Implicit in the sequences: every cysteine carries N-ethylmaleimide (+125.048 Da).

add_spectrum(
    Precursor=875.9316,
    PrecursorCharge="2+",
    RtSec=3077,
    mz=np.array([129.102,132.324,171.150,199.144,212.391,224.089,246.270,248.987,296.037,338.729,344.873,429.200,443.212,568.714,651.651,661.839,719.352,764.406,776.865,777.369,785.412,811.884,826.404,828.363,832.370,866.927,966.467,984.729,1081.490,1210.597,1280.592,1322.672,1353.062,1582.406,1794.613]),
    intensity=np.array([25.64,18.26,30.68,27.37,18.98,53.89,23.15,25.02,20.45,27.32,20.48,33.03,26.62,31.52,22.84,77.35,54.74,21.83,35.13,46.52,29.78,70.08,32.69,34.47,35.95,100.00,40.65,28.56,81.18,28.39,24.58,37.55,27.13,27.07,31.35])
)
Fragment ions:
  966.47 y7
  1081.49 y8 +D
  1322.67 y10 +LK
  661.84 y10^2
  719.35 y11^2 +D
  776.87 y12^2 +D
  826.40 y13^2 +V
  199.14 b2 +VV
  429.20 b4 +DD
  785.41 b7 +LKD
  129.10 y1-18
  171.15 a2
  866.93 precursor-18^2
  443.21 internal VDDL
  777.37 y12^2 13C
Proposed peptides:
1. VVDDLKDENEQYRK, 90%
Modifications: none
Share of listed intensity explained: 53%
Cleavages seen: 6 of 13
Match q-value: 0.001
Precursor neutral mass: 1749.849 Da

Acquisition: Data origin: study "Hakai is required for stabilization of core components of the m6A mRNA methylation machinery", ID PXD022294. Organism of origin: Drosophila melanogaster. Recorded for this sample: strain: S2R+; material: cells; genotype: control knockdown (lacZ dsRNA). Digestion of the proteins employed trypsin. Measured on Q Exactive Plus (HCD).